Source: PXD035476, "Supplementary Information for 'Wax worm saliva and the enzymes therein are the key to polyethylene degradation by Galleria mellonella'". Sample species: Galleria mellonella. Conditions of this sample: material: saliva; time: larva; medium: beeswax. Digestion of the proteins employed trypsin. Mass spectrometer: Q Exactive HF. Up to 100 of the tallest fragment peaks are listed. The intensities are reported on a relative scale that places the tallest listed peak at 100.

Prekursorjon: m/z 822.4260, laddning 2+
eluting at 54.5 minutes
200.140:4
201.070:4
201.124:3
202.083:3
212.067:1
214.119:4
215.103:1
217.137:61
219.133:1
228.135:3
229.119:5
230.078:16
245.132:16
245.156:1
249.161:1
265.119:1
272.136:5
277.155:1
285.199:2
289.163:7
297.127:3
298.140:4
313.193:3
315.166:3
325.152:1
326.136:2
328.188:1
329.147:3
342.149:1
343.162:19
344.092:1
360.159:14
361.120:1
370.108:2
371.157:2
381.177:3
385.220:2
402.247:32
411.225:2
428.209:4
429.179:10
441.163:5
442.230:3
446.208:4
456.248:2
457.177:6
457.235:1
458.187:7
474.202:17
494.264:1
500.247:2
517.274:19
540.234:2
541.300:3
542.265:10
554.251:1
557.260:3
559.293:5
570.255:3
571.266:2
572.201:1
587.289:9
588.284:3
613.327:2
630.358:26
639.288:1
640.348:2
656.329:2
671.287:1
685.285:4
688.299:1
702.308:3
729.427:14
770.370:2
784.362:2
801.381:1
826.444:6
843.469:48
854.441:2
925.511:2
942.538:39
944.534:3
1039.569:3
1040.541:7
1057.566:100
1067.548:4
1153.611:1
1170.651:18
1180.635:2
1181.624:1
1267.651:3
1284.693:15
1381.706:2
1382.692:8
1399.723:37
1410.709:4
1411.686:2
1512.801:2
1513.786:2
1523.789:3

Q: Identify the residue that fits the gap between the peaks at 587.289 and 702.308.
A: Gap of 115.019 observed, consistent with residue mass 115.027 for aspartate (D).

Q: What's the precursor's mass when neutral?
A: The neutral mass is 1642.837 Da, from (m/z − 1.00728) × 2.

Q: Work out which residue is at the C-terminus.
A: Arginine, i.e. R.

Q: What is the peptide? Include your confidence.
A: MIDNIDVNVLDINR
Probability correct: 99%
Alternatives: none in contention

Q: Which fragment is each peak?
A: 1057.566: y9 | 217.137: a2 | 843.469: y7 | 942.538: y8 | 1399.723: y12 | 402.247: y3 | 630.358: y5 | 343.162: IDN internal | 517.274: y4 | 1170.651: y10 | 474.202: b4 | 245.132: b2 | 230.078: DN internal | 1284.693: y11 | 729.427: y6 | 360.159: b3 | 587.289: b5 | 1382.692: y12-17 | 289.163: y2 | 458.187: DNID internal | 1040.541: y9-17 | 457.177: b4-17 | 826.444: y7-17 | 272.136: y2-17 | 229.119: ID internal | 559.293: a5 | 685.285: b6-17 | 446.208: a4 | 214.119: VN internal | 200.140: NI-28 internal | 442.230: NIDV internal | 570.255: b5-17 | 329.147: DVN internal | 202.083: DN-28 internal | 228.135: NI internal | 702.308: b6 | 201.124: ID-28 internal | 456.248: IDNI internal | 385.220: y3-17 | 500.247: y4-17 | 925.511: y8-17 | 1512.801: y13 | 613.327: y5-17 | 1381.706: y12-18 | 784.362: b7-17 | 328.188: IDV internal | 342.149: b3-18 | 215.103: DV internal | 801.381: b7

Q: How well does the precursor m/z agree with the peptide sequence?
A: m/z (calc) = 822.4247; error = +1.6 ppm.

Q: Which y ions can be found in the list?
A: y2, y3, y4, y5, y6, y7, y8, y9, y10, y11, y12 and y13.